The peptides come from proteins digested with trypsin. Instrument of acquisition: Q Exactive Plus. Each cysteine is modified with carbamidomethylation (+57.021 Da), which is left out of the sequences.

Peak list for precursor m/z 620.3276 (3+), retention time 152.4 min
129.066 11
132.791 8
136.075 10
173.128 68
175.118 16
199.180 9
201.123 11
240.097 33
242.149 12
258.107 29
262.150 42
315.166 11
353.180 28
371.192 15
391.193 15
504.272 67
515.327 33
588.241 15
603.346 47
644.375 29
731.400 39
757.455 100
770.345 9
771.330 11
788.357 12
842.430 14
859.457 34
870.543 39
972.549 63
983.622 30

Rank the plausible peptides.
TVNMDNLVLQQVLESR
Match probability: 99%

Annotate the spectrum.
ion	m/z
y1	175.118
y2	262.150
y3	391.193
y4	504.272
y5	603.346
y6	731.400
y7	859.457
y8	972.549
b2	201.123
b3	315.166
b7	788.357
y7-NH3	842.430
b7-H2O	770.345
b7-NH3	771.330
a2	173.128
internal LQ	242.149

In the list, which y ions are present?
y1, y2, y3, y4, y5, y6, y7 and y8.

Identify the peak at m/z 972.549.
m/z 972.549 is assigned as y8, that is, the last 8 residues (LQQVLESR), charge 1+.